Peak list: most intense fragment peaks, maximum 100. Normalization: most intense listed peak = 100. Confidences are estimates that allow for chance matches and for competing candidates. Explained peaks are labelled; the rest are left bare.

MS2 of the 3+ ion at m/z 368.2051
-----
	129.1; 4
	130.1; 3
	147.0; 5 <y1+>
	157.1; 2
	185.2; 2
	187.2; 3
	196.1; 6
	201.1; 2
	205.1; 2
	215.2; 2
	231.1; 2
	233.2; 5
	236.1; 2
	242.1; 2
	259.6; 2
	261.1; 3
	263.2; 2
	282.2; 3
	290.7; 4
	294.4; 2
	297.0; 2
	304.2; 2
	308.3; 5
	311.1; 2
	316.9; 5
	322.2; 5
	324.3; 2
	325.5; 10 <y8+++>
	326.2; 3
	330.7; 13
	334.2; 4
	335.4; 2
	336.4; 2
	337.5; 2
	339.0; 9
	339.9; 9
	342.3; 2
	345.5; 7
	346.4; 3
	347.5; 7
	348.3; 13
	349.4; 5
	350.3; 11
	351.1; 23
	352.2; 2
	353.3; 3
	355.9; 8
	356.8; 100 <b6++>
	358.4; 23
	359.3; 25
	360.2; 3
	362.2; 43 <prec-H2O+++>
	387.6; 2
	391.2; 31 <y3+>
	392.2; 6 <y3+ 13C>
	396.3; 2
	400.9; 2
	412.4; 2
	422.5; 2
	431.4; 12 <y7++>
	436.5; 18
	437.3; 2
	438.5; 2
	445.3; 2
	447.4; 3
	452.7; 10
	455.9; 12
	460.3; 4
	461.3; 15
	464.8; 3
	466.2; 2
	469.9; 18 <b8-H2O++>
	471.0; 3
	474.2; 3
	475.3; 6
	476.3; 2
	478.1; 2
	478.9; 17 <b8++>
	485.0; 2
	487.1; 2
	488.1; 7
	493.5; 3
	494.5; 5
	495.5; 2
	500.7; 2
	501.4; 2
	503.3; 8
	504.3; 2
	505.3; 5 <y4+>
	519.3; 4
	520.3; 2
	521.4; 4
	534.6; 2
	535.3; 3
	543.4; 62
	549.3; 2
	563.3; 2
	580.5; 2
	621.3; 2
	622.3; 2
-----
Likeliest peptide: QIKNNNPFK (98%)
Chemical formula: C49H79N15O14
Calculated mass: 1101.5931 Da
Explained intensity: 34%
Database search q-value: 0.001
Stretches of unproven order: K3-N5, P7-F8

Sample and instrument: The proteins were cleaved with trypsin. The instrument was LTQ Orbitrap Velos, and the fragmentation method was CID. The fragment scans are low resolution (about ±0.5 m/z).